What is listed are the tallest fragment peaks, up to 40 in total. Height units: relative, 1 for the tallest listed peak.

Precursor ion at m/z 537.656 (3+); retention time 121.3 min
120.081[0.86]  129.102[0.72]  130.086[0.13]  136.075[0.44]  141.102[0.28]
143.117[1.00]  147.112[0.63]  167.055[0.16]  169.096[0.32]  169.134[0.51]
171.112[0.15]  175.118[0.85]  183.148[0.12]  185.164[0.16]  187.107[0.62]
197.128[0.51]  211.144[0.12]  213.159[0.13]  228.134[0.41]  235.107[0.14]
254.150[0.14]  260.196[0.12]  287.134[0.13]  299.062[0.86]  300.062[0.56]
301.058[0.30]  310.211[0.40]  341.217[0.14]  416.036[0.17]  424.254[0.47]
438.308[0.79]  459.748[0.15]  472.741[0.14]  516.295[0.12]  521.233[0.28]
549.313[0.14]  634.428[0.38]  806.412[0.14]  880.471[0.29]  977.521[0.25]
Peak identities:
  147.112 y1 +K
  880.471 y8
  977.521 y9 +P
  438.308 b4
  634.428 b6 +PV
  129.102 y1-H2O
  130.086 y1-NH3
  211.144 b4-NH3++
  310.211 internal PVI
  136.075 Imm-Y
Rank 1: KPVIPVPAGYEILSK
Confidence: probable
PTMs: none | Chemical formula: C77H127N17O20 | Calculated monoisotopic mass: 1609.9443 Da | Explained intensity: 29% | Backbone bonds with an ion: 4 of 14 | Source protein: Transcription factor tau 55 kDa subunit (TFC7, Q12415) | Order not shown by the fragments: K1-I4, P5-V6, A8-S14

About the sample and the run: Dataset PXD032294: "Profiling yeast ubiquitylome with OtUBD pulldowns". The analysed material came from Saccharomyces cerevisiae. Conditions of this sample: material: whole cell lysate, affinity pulldown eluate; medium: YPD; time: mid-exponential phase. The protease used was trypsin. Instrument for these spectra: Q Exactive.